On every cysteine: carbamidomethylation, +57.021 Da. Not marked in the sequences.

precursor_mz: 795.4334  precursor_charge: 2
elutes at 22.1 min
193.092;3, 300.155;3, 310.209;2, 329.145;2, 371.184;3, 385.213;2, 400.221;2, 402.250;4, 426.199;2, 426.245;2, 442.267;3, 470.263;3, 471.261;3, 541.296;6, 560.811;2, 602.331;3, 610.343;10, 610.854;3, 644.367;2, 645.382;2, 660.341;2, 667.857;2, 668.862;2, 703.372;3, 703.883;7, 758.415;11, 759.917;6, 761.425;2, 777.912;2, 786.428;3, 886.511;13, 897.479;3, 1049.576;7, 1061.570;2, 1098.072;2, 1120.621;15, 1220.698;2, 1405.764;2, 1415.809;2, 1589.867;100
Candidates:
  AIADVAYKNEINLR 99%
Molecular formula: C70H116N20O22; Intensity explained: 78%; Backbone bonds with an ion: 10 of 13; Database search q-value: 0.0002; Measured neutral mass: 1588.852 Da
Assigned peaks: int IAD 300.155; y_3-NH3 385.213; y_3 402.250; a_5 442.267; b_5 470.263; b_6 541.296; y_9++ 560.811; y_10++ 610.343; y_5 644.367; y_11++ 667.857; y_12++ 703.372; y_6 758.415; y_13++ 759.917; precursor-H2O++ 786.428; y_7 886.511; y_8 1049.576; y_9 1120.621; y_12 1405.764; precursor 1589.867

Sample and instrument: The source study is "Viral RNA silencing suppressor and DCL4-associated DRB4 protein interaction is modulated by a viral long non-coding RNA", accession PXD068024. The sample analysed here came from Nicotiana benthamiana. Recorded for this sample: material: leaf; treatment: TurboID-EYFP-p14 (bait); extract: streptavidin enrichment of biotinylated proteins; dose: 200 µM biotin; time: 40 h post-infiltration plus 6 h biotin; method: timsTOF Pro 2, DDA. The protein sample was treated with trypsin for digestion.